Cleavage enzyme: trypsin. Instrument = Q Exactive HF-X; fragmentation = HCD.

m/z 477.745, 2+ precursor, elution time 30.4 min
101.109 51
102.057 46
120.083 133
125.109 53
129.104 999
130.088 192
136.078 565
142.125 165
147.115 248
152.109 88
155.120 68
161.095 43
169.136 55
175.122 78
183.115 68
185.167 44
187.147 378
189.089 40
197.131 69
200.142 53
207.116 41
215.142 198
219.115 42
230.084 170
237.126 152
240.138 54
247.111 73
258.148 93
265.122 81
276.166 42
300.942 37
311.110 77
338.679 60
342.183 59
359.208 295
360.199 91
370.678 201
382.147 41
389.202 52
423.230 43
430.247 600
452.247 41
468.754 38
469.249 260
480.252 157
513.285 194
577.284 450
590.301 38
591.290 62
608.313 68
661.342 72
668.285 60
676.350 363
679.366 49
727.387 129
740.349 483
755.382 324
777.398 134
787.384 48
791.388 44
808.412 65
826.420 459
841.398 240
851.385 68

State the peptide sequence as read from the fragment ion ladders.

The neutral mass of the precursor (m/z 477.745, 2+) is 953.475 Da.

y ladder from the C-terminus, baseline water + proton = 19.018:
y1 175.122: +156.104 = R
y3 359.208: +184.086 = a gap that fits P + S (order open)
y4 430.247: +71.039 = A
y5 577.284: +147.037 = M(+15.99)
y6 740.349: +163.065 = Y
y7 841.398: +101.049 = T
From: last y ion; to: whole peptide (MH+); difference: 113.08 = L/I

From these steps alone: LTYM(ox)A{184.086}R. Any L could be I.

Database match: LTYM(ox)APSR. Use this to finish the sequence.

184.086: PS, 184.085 by calculation
Its calculated mass is 953.464 Da, and the precursor gives 953.475.

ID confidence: 0.99
Labelled peaks: y4 = 430.247; imm Y = 136.078; y6 = 740.349; y5 = 577.284; a2 = 187.147; y6-CH4SO = 676.350; y3 = 359.208; y7 = 841.398; y6++ = 370.678; b2 = 215.142; y5-CH4SO = 513.285; y7-CH4SO = 777.398; b3-H2O = 360.199; y1 = 175.122; b2-H2O = 197.131; y6-CH4SO++ = 338.679; y3-NH3 = 342.183; y4-NH3++ = 207.116; internal YM(ox)A = 382.147